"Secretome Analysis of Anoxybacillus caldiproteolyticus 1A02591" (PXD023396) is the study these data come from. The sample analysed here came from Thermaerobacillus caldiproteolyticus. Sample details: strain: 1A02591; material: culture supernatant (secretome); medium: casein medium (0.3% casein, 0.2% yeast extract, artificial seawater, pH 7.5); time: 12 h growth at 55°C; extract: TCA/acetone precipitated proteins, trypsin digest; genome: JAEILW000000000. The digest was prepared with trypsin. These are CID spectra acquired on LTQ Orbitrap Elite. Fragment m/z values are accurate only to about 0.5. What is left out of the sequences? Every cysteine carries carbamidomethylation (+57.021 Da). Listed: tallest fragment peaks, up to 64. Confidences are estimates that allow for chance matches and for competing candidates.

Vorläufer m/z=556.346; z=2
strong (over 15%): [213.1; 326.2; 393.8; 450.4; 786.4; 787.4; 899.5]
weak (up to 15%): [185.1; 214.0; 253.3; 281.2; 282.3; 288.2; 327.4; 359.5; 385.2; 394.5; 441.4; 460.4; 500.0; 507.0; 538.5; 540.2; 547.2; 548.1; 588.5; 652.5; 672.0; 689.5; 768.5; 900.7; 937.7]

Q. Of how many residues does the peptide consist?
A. Peptide length = 10 residues.

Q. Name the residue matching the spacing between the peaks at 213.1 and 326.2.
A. The residue mass of leucine or isoleucine (L/I) is 113.1, which matches the gap of 113.1.

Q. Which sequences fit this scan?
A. VLLPTQTAIR (99%)

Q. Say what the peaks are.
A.
y7	786.4
y8(2+)	450.4
y7+i	787.4
b2	213.1
y7(2+)	393.8
b3	326.2
y8	899.5
a2	185.1
y8+i	900.7
y4	460.4
y8-18(2+)	441.4
y5	588.5

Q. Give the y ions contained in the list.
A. y4, y5, y7 and y8.

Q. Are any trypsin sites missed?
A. None.